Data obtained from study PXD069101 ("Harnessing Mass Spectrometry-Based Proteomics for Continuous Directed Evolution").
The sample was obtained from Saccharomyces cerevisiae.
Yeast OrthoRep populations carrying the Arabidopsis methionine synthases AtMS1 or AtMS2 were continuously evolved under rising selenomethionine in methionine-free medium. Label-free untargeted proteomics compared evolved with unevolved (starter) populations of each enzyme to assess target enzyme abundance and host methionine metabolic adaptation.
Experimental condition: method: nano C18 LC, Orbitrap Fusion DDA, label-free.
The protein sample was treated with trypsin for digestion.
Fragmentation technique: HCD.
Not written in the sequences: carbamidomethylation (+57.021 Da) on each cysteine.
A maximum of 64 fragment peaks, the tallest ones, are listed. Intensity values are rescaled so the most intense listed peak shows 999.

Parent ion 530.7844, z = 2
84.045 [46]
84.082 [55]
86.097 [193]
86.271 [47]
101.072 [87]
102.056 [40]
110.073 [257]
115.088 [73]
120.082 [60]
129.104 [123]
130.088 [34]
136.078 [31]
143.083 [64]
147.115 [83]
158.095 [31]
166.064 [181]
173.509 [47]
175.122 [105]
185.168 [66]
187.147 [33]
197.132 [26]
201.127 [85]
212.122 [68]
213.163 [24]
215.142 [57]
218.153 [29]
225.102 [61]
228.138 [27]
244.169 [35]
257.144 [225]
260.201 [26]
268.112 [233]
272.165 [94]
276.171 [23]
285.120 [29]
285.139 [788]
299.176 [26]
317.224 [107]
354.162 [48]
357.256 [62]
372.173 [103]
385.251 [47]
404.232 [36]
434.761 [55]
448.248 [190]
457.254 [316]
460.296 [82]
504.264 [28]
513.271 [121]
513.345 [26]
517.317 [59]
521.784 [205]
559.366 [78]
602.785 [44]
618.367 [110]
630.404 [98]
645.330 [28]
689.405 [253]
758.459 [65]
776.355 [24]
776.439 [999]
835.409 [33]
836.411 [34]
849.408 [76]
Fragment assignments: L/I immonium at 86.097, H immonium at 110.073, F immonium at 120.082, y1-NH3 at 158.095, y1 at 175.122, int(TL-CO) at 187.147, int(TL-H2O) at 197.132, int(TL) at 215.142, int(HS) at 225.102, a2 at 257.144, b2 at 285.139, b3-H2O at 354.162, b3 at 372.173, y4 at 404.232, y9-H2O++ at 448.248, y9++ at 457.254, y5 at 517.317, precursor-H2O++ at 521.784, y6 at 618.367, y7 at 689.405, y8 at 776.439
Rank 1: FHSATLTAGR - very strong
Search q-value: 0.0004 | Source protein: Tryptophan synthase (TRP5, P00931) | Species: Saccharomyces cerevisiae | Observed mass: 1059.554 Da | Order not fixed by the main ion series: T7-G9